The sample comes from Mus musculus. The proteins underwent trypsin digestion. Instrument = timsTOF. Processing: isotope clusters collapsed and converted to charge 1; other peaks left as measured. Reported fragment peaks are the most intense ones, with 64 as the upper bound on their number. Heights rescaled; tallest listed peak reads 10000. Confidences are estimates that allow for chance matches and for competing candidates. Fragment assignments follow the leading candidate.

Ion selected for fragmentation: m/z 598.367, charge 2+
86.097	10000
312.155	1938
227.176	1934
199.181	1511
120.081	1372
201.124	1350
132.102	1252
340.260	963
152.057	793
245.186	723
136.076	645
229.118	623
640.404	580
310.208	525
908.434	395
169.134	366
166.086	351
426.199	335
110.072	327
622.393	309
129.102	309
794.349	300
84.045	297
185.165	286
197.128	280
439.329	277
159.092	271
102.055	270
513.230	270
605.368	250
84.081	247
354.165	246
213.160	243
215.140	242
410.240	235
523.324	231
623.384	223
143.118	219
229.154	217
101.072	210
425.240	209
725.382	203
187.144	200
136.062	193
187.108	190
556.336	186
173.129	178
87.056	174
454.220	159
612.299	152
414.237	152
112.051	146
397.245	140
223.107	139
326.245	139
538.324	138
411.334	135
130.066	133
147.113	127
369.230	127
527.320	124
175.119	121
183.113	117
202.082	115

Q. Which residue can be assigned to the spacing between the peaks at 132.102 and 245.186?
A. The residue mass of leucine or isoleucine (L/I) is 113.084, which matches the gap of 113.084.

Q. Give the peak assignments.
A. {"86.097": "imm L/I", "312.155": "internal PVD", "227.176": "b(2)", "199.181": "a(2)", "201.124": "internal DI-CO", "132.102": "y(1)", "340.260": "b(3)", "245.186": "y(2)", "229.118": "internal DI", "640.404": "b(6)", "169.134": "internal PV-CO", "426.199": "internal NPVD", "622.393": "b(6)-H2O", "185.165": "internal IV-CO", "197.128": "internal PV", "439.329": "b(4)", "213.160": "internal IV", "425.240": "internal PVDI", "187.108": "internal VS", "556.336": "y(5)", "87.056": "imm N", "414.237": "internal IVSN", "326.245": "internal LIV", "538.324": "y(5)-H2O", "411.334": "a(4)", "202.082": "internal SN"}

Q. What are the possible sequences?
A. LLIVSNPVDIL [high, 99%]

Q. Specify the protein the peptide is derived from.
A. L-lactate dehydrogenase A chain (Ldha, P06151), residues 133 to 143.

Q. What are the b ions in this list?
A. b2, b3, b4 and b6.

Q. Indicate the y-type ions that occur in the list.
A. y1, y2 and y5.

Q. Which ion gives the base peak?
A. The ion imm L/I gives the peak at m/z 86.097; it corresponds to the immonium ion of leucine or isoleucine.